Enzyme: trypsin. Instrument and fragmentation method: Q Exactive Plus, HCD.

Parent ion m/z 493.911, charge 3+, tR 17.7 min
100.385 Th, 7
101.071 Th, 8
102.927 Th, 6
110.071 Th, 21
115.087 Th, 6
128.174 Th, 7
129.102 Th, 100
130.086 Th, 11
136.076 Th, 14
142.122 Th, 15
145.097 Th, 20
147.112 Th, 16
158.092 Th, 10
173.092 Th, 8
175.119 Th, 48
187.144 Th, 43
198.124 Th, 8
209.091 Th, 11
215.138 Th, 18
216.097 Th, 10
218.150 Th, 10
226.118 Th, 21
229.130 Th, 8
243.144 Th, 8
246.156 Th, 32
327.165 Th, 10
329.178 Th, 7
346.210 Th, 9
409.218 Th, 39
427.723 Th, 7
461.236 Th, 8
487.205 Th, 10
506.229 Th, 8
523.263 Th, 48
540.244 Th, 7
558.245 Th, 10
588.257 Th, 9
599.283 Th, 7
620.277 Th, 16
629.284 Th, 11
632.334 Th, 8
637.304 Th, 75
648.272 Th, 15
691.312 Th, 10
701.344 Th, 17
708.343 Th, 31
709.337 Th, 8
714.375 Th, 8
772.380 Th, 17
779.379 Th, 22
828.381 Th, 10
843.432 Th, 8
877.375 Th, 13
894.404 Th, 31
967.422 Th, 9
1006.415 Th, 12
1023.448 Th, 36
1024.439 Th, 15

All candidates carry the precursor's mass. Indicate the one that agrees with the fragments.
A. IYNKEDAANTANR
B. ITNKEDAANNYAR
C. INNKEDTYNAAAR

Option B.

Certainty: 0.99
Peak assignments: 175.119 is y1 | 246.156 is y2 | 409.218 is y3 | 523.263 is y4 | 637.304 is y5 | 708.343 is y6 | 779.379 is y7 | 894.404 is y8 | 1023.448 is y9 | 215.138 is b2 | 329.178 is b3 | 701.344 is b6 | 772.380 is b7 | 158.092 is y1-NH3 | 229.130 is y2-NH3 | 506.229 is y4-NH3 | 620.277 is y5-NH3 | 691.312 is y6-NH3 | 877.375 is y8-NH3 | 1006.415 is y9-NH3 | 187.144 is a2 | 216.097 is TN internal | 243.144 is NK internal | 136.076 is immonium Y